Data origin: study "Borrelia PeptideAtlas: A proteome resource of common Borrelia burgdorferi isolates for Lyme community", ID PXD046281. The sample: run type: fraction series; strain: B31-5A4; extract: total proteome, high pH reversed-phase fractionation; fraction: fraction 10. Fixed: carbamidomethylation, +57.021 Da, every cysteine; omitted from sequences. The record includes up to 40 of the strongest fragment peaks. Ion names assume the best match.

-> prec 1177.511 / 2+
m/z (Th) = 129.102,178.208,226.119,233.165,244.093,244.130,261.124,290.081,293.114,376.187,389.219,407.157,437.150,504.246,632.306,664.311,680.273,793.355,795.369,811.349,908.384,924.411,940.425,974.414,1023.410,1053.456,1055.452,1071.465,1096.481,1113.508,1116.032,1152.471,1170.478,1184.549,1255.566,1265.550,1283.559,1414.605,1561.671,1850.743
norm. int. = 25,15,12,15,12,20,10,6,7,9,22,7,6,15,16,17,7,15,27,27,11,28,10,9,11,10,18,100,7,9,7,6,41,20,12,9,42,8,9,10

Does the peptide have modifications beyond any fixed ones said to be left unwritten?
No, there is none to report.

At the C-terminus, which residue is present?
Residue: glutamate (E).

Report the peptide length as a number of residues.
Its length is 18 residues.

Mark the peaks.
1071.465: y8
1283.559: b10
1170.478: b9
795.369: int PYKDQY
811.349: y6
389.219: int PYK
1184.549: y9
244.130: int DK
1055.452: b8
664.311: b5
632.306: int PYKDQ
793.355: b6
233.165: a2
504.246: int PYKD
1255.566: a10
244.093: int DQ
1850.743: y14
940.425: b7
1053.456: y8-H2O
261.124: int PY
1561.671: y12
974.414: y7
1265.550: b10-H2O
376.187: b3
1414.605: y11
293.114: int YE
407.157: int DQY
1152.471: b9-H2O
437.150: int CEF
290.081: int CE

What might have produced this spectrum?
  IFDKCEFDDIPYKDQYEE 99%

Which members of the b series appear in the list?
b3, b5, b6, b7, b8, b9 and b10.

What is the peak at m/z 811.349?
The signal at m/z 811.349 corresponds to y6, namely the last 6 residues (KDQYEE), charge 1+.